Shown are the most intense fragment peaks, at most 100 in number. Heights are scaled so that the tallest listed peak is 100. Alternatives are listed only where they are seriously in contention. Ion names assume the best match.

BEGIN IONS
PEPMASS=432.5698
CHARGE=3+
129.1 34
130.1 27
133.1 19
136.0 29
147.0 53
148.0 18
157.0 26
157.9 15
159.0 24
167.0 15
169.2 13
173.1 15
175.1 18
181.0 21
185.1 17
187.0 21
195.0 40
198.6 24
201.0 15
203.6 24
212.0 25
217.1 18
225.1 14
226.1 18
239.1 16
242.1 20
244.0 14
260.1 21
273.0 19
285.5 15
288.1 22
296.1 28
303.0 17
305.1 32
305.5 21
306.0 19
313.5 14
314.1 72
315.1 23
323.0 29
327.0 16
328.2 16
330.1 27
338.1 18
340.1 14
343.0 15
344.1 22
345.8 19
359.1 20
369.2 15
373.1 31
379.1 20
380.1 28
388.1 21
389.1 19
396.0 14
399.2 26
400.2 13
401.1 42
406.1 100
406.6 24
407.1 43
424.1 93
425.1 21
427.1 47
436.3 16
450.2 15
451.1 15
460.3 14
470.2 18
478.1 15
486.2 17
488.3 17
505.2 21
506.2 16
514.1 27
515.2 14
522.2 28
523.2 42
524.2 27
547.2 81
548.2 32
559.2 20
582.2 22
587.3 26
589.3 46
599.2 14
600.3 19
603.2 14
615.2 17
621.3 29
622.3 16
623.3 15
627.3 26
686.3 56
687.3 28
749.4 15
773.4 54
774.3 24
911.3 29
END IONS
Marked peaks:
b4-H2O 406.1
b4 424.1
y6 686.3
y7 773.4
y1 147.0
y5 589.3
b5 523.2
b2 195.0
b3-H2O 305.1
y3 373.1
b3 323.0
y6 13C 687.3
y7 13C 774.3
b5-H2O 505.2
y2 260.1
b6++ 305.5
b4 13C 425.1
y2-H2O 242.1
a2 167.0
Rank 1: HGQTVSPSEILK
Estimated confidence: 0.99
Next best: n/a
Matched intensity: 29%
Bond coverage: 9 of 11
Protein: DNA-binding dual master transcriptional regulator RpaA (Tery_4937, Q10V72)

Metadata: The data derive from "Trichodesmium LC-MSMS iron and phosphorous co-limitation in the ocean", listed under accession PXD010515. Organism: Trichodesmium erythraeum IMS101. Experimental condition: strain: IMS101. Enzyme used for proteolysis: trypsin. Instrument used: Orbitrap Fusion. Fragment m/z values are accurate only to about 0.5.